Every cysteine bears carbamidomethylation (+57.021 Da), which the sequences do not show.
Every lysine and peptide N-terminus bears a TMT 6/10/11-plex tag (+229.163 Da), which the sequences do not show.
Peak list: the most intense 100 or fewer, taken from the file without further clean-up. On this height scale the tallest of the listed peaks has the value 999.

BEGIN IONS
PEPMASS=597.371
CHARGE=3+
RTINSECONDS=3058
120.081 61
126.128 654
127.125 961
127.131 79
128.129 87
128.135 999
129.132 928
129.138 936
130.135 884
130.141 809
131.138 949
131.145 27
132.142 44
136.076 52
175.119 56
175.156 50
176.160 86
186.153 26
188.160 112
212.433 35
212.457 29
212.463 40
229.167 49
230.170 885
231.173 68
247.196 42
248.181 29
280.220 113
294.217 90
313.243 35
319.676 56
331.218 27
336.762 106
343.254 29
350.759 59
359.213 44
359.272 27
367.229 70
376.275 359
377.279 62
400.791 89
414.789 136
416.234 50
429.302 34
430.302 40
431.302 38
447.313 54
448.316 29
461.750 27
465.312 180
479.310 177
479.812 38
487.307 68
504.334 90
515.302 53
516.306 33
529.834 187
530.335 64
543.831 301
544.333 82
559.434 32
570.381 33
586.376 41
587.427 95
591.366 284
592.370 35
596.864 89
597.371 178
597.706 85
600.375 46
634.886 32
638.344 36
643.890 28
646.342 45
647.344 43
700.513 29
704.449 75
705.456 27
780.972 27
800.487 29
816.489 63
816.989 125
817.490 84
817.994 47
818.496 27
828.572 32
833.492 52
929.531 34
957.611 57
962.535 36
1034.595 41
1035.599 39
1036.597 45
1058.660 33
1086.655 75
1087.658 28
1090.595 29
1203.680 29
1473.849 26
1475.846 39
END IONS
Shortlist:
  KIQEEISQK (99%)
Mods: only the fixed ones | Formula: C71[13C]12H143N16[15N]3O23 | Share of listed intensity explained: 79% | Backbone bonds with an ion: 8 of 8 | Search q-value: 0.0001 | Protein: Palmdelphin (Palmd, Q9JHU2) | Residues: 19-27
What each peak is: reporter ion 128.135, reporter ion 127.125, reporter ion 131.138, reporter ion 129.138, reporter ion 129.132, whole tag 230.170, reporter ion 130.135, reporter ion 130.141, reporter ion 126.128, y1 376.275, b5^2+ 543.831, y3 591.366, precursor^3+ 597.371, b4^2+ 479.310, b3^2+ 414.789, b1 587.427, y2 504.334, b1^2+ 294.217, reporter ion 128.129, precursor^3+ 13C 597.706, b5^2+ 13C 544.333, reporter ion 127.131, y4 704.449, b5 1086.655, y2-NH3 487.307, whole tag 13C 231.173, y1 13C 377.279, b2^2+ 350.759, b4 957.611, y5 833.492, b6^2+ 600.375, reporter ion 13C 132.142, b4^2+ 13C 479.812, y6 962.535, y3 13C 592.370, a5 1058.660, b7-H2O^2+ 634.886, a1 559.434, b3 828.572, y7 1090.595, y8 1203.680, b2 700.513, b7^2+ 643.890, b5 13C 1087.658, y4 13C 705.456, reporter ion 131.145

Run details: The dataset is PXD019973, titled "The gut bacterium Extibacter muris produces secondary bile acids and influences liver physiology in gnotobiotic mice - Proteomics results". Source organism: Mus musculus. The sample: material: liver. Cleaved with trypsin. For these measurements the instrument was Q Exactive HF.